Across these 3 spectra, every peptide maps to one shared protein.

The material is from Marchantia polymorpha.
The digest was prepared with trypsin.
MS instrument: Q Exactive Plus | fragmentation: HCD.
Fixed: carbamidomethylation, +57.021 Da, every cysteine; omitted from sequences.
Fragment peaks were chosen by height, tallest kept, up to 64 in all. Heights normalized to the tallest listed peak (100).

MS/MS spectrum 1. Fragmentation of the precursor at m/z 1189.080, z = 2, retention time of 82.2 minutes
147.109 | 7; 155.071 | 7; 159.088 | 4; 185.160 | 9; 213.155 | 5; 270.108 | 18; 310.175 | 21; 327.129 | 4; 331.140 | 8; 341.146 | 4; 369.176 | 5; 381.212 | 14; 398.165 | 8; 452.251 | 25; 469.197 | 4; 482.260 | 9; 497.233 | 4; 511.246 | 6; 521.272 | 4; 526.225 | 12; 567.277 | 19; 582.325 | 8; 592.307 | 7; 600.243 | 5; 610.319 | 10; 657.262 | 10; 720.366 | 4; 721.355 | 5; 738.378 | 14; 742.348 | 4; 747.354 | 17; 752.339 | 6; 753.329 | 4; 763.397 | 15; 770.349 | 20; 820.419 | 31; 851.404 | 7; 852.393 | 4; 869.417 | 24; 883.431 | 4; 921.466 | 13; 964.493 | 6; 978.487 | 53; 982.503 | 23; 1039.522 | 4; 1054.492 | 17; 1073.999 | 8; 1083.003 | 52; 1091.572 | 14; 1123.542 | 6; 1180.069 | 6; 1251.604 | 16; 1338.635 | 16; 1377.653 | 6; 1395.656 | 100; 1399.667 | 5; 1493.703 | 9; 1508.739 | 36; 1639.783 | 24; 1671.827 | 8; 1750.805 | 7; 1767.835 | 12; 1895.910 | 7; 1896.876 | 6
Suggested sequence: LVGPDGAQMIGSCIGTGPVDAAYK
ID confidence: 99%
Also possible: none
Peak assignments:
ion	m/z
internal-GPD	270.108
y2	310.175
internal-GPDG	327.129
internal-PDGA	341.146
internal-VGPD	369.176
y3	381.212
y4	452.251
b5	482.260
b6-H2O	521.272
y5	567.277
a7	582.325
b7-H2O	592.307
internal-PDGAQM	600.243
b7	610.319
b8-H2O	720.366
b8-NH3	721.355
b8	738.378
y7	763.397
y8	820.419
b9-H2O	851.404
b9-NH3	852.393
b9	869.417
y9	921.466
b10-H2O	964.493
y10	978.487
b10	982.503
b11	1039.522
y21++	1054.492
y22-H2O++	1073.999
y22++	1083.003
y11	1091.572
y23-H2O++	1123.542
prec-H2O++	1180.069
y12	1251.604
y13	1338.635
y14-H2O	1377.653
y14	1395.656
b14	1399.667
y15	1508.739
y16	1639.783
y17-NH3	1750.805
y17	1767.835
y19	1895.910

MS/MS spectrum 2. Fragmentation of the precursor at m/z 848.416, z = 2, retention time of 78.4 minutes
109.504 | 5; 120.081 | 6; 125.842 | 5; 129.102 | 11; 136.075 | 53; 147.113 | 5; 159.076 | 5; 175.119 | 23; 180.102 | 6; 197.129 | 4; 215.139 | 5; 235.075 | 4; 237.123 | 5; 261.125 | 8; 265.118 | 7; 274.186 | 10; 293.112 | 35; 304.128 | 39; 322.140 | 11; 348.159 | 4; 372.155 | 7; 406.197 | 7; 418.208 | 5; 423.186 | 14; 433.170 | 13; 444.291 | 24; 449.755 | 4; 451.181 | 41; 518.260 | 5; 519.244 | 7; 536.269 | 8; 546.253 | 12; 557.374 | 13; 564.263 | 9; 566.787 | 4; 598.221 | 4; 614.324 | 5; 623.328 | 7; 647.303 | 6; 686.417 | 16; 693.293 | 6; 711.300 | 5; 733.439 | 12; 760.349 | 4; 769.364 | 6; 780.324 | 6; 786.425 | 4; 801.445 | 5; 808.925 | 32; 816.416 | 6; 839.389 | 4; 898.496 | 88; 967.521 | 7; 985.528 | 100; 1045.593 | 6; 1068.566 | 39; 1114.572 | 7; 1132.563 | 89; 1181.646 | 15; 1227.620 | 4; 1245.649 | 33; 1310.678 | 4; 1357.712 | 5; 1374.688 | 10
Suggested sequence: GTYEIM[+15.9949]SPDEIGLVR
ID confidence: 99%
Also possible: none
Peak assignments:
ion	m/z
Y immonium	136.075
b2	159.076
y1	175.119
internal-M[+15.9949]S	235.075
internal-TY-CO	237.123
internal-IM[+15.9949]	261.125
internal-TY	265.118
y2	274.186
internal-YE	293.112
b3-H2O	304.128
b3	322.140
internal-IM[+15.9949]S	348.159
internal-YEI	406.197
a4	423.186
b4-H2O	433.170
y4	444.291
y8++	449.755
b4	451.181
a5	536.269
b5-H2O	546.253
y5	557.374
b5	564.263
y10++	566.787
y11-H2O++	614.324
y11++	623.328
b6-CH4SO	647.303
y6	686.417
b6-H2O	693.293
b6	711.300
b7-H2O	780.324
y7	801.445
prec-CH4SO++	816.416
y8	898.496
y9-H2O	967.521
y9	985.528
y10-CH4SO	1068.566
y10	1132.563
y11-CH4SO	1181.646
y11	1245.649
y12	1374.688

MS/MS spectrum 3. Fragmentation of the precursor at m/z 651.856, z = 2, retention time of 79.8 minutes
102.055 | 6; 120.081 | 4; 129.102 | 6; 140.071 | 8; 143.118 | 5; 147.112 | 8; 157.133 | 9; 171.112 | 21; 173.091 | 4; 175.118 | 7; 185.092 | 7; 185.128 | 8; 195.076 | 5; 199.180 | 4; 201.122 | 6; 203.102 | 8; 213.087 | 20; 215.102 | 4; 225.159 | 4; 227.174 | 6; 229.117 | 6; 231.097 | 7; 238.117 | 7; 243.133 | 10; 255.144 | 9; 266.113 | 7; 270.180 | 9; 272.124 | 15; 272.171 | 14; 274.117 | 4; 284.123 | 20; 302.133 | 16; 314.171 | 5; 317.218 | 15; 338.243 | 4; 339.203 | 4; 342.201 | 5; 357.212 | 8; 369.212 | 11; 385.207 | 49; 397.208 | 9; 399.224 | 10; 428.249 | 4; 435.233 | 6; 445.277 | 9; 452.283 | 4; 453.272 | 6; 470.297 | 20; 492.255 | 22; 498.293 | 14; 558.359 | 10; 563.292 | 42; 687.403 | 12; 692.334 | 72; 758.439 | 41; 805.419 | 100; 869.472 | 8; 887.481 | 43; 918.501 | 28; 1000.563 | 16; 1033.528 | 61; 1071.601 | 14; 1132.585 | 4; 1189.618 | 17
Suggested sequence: LGVDIIEAGYPR
ID confidence: 99%
Also possible: none
Peak assignments:
ion	m/z
E immonium	102.055
a2	143.118
b2	171.112
y1	175.118
internal-II-CO	199.180
internal-DI-CO	201.122
internal-VD	215.102
internal-II	227.174
internal-DI	229.117
internal-IE	243.133
y2-NH3	255.144
b3	270.180
internal-GVD	272.124
y2	272.171
internal-IEA	314.171
internal-DII	342.201
a4	357.212
b4	385.207
y3	435.233
a5	470.297
y4	492.255
b5	498.293
y5	563.292
y6	692.334
y7	805.419
y8	918.501
y9	1033.528
y11	1189.618

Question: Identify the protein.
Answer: 2-isopropylmalate synthase (AXG93_1200s1730, A0A176WL07).

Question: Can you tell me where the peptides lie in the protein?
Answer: LGVDIIEAGYPR (132-143), GTYEIMSPDEIGLVR (414-428), LVGPDGAQMIGSCIGTGPVDAAYK (519-542).

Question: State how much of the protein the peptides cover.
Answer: 8% of the protein: 51 of 643 residues.